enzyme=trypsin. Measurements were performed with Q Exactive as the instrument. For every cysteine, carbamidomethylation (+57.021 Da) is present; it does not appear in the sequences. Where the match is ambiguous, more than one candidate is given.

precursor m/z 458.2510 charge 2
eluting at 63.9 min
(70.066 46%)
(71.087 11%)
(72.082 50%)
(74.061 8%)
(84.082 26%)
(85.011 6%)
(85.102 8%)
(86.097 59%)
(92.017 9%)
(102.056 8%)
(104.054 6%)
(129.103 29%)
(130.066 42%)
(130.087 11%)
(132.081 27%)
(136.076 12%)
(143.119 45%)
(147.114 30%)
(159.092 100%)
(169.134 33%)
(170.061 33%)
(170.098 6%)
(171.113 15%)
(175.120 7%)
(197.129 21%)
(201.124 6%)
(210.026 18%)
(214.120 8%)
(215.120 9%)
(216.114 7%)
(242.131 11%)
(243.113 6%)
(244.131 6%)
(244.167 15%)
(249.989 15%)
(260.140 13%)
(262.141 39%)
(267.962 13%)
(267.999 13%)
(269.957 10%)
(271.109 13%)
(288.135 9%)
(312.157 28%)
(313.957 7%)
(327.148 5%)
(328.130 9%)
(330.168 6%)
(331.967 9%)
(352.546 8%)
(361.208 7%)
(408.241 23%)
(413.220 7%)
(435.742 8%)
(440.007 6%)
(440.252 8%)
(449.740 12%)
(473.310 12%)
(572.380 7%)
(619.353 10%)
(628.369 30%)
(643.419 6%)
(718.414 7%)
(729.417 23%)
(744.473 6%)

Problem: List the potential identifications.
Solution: WTGIPVDK (prob. 99%)

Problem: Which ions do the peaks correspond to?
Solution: 70.07 immonium P, 72.08 immonium V, 74.06 immonium T, 84.08 immonium K-NH3, 86.10 immonium L/I, 129.10 y1-H2O, 130.09 y1-NH3, 143.12 internal GI-CO, 147.11 y1, 159.09 immonium W, 169.13 internal PV-CO, 171.11 internal GI, 197.13 internal PV, 244.13 y2-H2O, 260.14 a2, 262.14 y2, 288.14 b2, 312.16 internal PVD, 327.15 b3-H2O, 361.21 y3, 440.25 y4-H2O, 449.74 precursor-NH3(2+), 628.37 y6, 729.42 y7

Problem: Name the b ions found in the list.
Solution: b2.

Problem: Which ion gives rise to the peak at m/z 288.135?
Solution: Ion b2 is the peak at m/z 288.135: the first 2 residues (WT), charge 1+.

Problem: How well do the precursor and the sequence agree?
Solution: Compared with the calculated m/z (458.2504), the error amounts to +1.4 ppm.

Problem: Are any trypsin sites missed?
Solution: Missed sites: 0.